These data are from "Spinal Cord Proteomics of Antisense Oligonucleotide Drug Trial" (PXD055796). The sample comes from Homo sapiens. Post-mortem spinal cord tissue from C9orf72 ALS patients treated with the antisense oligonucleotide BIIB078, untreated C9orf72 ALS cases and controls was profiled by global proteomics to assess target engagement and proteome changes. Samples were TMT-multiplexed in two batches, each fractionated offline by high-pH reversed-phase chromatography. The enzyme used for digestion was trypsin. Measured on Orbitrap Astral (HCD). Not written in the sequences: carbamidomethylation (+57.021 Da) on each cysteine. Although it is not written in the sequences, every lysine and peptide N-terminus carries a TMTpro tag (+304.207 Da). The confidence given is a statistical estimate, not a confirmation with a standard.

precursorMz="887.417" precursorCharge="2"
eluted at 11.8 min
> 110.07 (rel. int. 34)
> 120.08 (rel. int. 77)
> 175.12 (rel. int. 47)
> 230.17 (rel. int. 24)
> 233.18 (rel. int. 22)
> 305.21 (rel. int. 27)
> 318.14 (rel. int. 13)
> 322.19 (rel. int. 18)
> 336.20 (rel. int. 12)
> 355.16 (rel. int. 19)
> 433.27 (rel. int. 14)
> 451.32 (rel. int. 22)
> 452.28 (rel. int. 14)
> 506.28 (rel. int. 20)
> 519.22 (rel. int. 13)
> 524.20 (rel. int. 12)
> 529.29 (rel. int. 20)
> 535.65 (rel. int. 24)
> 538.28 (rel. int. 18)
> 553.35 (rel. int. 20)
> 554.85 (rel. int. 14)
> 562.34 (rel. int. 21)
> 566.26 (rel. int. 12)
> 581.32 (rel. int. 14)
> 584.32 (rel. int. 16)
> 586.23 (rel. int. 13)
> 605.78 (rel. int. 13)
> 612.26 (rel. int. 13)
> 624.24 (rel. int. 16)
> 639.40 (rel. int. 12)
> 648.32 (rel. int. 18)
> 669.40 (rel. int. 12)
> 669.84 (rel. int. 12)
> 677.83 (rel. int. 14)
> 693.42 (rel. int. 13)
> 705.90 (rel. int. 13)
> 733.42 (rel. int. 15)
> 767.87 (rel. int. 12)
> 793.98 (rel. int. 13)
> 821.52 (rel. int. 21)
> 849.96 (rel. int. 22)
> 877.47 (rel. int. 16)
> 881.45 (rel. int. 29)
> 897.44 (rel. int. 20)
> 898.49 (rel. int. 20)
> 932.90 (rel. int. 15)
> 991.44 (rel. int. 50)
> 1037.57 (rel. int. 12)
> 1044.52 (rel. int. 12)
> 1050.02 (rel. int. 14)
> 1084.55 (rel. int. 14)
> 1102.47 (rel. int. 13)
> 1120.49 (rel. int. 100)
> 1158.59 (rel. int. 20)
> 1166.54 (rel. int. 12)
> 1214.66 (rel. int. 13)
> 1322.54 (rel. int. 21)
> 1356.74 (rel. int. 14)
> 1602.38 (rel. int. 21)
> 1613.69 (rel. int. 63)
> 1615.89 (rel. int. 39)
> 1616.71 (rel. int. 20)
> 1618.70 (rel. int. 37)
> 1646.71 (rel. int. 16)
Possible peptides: {"FSDEGGFTCFFR": 0.99}
Chemical formula: C75[13C]7H113N17[15N]2O23S; Calculated monoisotopic mass: 1772.8153 Da; Backbone bonds with an ion: 5 of 11; Organism: Homo sapiens
Assigned peaks: 120.08 immonium F, 175.12 y(1)+, 305.21 tag ion, 322.19 y(2)+, 452.28 b(1)+, 612.26 y(4)-NH3+, 991.44 y(8)+, 1102.47 y(9)-H2O+, 1120.49 y(9)+, 1322.54 y(11)+